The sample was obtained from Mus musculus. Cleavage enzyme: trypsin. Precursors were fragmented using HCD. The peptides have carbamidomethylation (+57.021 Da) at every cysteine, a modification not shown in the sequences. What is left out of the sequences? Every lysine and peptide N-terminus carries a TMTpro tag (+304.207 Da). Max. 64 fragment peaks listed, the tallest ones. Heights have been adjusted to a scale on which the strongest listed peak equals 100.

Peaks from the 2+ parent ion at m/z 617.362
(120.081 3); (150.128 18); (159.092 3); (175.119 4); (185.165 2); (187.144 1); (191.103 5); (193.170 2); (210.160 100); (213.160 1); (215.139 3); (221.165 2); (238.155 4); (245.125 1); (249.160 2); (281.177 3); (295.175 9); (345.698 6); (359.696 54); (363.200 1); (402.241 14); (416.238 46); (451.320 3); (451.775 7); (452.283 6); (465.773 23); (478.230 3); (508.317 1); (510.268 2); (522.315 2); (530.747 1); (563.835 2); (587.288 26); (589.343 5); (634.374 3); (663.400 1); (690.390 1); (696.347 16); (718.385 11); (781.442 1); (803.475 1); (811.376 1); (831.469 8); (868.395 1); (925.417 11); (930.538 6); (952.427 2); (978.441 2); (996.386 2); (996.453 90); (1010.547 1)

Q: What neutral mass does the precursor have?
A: 1232.709 Da = 2 × (m/z − 1.00728).

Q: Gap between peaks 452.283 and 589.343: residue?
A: The gap comes to 137.060. The residue that fits is histidine (H), residue mass 137.059.

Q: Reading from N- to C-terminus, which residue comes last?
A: A, alanine.

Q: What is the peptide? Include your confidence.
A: FHEIVITA
Certainty: confident

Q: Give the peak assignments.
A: 120.081 [immonium F], 191.103 [y2], 416.238 [b4(2+)], 452.283 [b1], 465.773 [b5(2+)], 522.315 [b6(2+)], 563.835 [b7-H2O(2+)], 589.343 [b2], 690.390 [a3], 718.385 [b3], 803.475 [a4], 831.469 [b4], 930.538 [b5]